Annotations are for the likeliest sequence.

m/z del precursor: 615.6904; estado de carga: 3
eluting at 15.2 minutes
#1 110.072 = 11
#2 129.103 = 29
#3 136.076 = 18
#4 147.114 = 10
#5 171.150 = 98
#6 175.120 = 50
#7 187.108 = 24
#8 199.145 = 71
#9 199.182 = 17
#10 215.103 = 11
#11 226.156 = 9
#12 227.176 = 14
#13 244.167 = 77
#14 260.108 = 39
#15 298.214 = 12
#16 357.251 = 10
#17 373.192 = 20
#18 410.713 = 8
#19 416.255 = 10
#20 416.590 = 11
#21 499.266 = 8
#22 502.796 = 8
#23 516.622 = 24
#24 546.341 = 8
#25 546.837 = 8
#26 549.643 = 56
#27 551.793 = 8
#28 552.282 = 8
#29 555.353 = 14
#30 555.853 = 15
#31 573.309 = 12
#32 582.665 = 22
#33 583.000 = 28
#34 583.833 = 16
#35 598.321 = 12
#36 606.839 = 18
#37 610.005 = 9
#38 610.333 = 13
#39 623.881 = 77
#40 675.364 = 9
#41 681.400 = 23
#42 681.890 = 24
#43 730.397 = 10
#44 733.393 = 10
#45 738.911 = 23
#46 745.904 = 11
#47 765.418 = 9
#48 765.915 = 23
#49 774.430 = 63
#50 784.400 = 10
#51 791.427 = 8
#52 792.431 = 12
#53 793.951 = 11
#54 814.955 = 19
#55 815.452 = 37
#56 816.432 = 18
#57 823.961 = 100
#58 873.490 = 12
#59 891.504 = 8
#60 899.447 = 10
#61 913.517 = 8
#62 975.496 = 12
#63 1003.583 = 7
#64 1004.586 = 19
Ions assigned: 823.961 (y14^2+), 171.150 (a2), 623.881 (y10^2+), 199.145 (b2), 774.430 (y13^2+), 549.643 (y14^3+), 175.120 (y1), 815.452 (y14-17^2+), 583.000 (y15^3+ isotope), 516.622 (y13^3+), 765.915 (y13-17^2+), 738.911 (y12^2+), 681.400 (y11^2+), 582.665 (y15^3+), 814.955 (y14-18^2+), 199.182 (internal LL-28), 555.853 (y9^2+ isotope), 555.353 (y9^2+), 227.176 (internal LL), 873.490 (y15^2+), 298.214 (b3), 110.072 (Imm-H), 730.397 (y12-17^2+), 765.418 (y13-18^2+), 546.837 (y9-17^2+), 546.341 (y9-18^2+)
Best candidate: VVVADDHPLLREGLRR
Confidence in the match: 0.99
Modified residues: none
Molecular formula: C80H137N27O23
Precursor mass error: +6.1 ppm
Share of listed intensity explained: 60%
Bond coverage: 8 of 15
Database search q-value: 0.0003
Taxon: Acididesulfobacillus acetoxydans

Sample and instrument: Organism of origin: Acididesulfobacillus acetoxydans. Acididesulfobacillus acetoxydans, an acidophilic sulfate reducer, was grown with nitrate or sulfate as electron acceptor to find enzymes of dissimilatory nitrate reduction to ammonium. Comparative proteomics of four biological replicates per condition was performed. Sample details: strain: DSM 29876; material: cells; medium: anoxic basal medium with glycerol and yeast extract; time: mid-exponential phase; treatment: sulfate as electron acceptor (20 mM sulfate). Peptides were generated by digestion with trypsin. Instrument = Orbitrap Exploris 480; fragmentation = HCD.